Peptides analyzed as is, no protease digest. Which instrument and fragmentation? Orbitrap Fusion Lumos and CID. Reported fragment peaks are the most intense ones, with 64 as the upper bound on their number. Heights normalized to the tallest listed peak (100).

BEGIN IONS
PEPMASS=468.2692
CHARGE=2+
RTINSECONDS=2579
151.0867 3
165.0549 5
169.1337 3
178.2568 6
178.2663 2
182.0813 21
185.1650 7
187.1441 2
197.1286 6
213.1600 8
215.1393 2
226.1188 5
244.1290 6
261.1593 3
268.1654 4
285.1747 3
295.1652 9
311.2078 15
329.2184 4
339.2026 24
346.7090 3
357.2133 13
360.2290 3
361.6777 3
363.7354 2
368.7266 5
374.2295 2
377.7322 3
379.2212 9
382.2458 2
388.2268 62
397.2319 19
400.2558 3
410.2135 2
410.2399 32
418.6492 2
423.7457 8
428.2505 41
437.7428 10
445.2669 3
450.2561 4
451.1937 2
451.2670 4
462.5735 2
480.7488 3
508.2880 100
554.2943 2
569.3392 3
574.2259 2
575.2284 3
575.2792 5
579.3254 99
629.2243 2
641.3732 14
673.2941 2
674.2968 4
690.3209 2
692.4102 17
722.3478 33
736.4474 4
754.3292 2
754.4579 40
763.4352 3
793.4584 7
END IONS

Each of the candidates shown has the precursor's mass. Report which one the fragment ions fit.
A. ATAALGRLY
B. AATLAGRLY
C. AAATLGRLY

Answer: B

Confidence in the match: confident, 99%
Explained peaks:
  182.0813 y1
  295.1652 y2
  451.2670 y3
  508.2880 y4
  579.3254 y5
  692.4102 y6
  346.7090 y6++
  793.4584 y7
  397.2319 y7++
  244.1290 b3
  357.2133 b4
  428.2505 b5
  641.3732 b7
  754.4579 b8
  377.7322 b8++
  388.2268 y7-H2O++
  423.7457 y8-H2O++
  226.1188 b3-H2O
  339.2026 b4-H2O
  410.2399 b5-H2O
  736.4474 b8-H2O
  368.7266 b8-H2O++
  329.2184 a4
  400.2558 a5
  187.1441 internal-TL-CO
  197.1286 internal-TL-H2O
  215.1393 internal-TL